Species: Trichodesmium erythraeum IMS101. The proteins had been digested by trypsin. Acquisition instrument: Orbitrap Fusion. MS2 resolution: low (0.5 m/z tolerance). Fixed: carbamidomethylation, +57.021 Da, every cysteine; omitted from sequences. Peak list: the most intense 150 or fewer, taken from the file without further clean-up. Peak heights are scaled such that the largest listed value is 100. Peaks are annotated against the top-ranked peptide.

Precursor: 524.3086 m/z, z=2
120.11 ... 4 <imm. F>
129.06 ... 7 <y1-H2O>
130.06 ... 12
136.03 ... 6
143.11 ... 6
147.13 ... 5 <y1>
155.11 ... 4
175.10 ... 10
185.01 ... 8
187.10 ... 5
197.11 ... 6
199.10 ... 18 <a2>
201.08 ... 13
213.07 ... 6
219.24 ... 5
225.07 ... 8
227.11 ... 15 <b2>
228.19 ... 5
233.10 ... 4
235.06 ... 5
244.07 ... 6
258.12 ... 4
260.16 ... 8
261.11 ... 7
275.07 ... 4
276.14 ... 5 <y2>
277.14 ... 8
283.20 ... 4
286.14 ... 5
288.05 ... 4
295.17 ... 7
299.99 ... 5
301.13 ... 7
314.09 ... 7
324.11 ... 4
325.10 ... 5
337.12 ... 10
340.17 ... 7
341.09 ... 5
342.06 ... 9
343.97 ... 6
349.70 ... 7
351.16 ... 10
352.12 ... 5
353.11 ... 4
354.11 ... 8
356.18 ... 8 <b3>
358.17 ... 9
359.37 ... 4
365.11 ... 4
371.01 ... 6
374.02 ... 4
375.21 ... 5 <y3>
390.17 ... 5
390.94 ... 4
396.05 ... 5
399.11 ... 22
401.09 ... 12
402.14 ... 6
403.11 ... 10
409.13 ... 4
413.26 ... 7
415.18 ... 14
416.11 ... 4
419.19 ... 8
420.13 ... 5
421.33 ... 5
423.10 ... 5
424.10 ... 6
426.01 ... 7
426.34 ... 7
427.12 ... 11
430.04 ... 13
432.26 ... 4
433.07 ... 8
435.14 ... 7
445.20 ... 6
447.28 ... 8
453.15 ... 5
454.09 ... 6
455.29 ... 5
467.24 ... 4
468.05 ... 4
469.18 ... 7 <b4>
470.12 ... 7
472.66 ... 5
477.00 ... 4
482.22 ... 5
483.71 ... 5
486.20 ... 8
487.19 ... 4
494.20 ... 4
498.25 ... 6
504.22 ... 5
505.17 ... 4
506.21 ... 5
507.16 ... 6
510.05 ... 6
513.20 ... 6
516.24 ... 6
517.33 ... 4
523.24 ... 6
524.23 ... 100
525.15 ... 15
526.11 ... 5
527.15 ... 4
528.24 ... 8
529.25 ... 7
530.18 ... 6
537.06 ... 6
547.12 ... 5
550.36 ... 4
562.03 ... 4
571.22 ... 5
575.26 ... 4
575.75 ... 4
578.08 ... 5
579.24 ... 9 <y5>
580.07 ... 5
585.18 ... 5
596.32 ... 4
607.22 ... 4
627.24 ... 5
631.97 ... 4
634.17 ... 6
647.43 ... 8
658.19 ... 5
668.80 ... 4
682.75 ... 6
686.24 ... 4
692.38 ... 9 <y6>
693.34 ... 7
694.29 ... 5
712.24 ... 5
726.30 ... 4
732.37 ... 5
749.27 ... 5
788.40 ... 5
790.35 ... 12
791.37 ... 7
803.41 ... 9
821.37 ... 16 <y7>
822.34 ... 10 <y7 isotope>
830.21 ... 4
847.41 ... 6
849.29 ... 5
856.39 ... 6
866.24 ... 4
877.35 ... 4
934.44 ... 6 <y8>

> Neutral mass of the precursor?
Take the m/z, subtract 1.00728, multiply what remains by 2, and you get 1046.603 Da.

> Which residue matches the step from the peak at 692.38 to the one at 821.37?
Here the gap is 128.99, a match for glutamate (E) with its residue mass of 129.04.

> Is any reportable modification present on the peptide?
No reportable modification.

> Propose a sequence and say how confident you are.
LIELGFVEK, probability 0.99

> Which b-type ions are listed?
b2, b3 and b4.

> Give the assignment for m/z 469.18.
The ion observed at m/z 469.18 is b4. It represents the first 4 residues (LIEL), charge 1+.

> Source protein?
Uncharacterized protein (Tery_1787, Q114M8), residues 337 to 345.

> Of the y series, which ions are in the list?
y1, y2, y3, y5, y6, y7 and y8.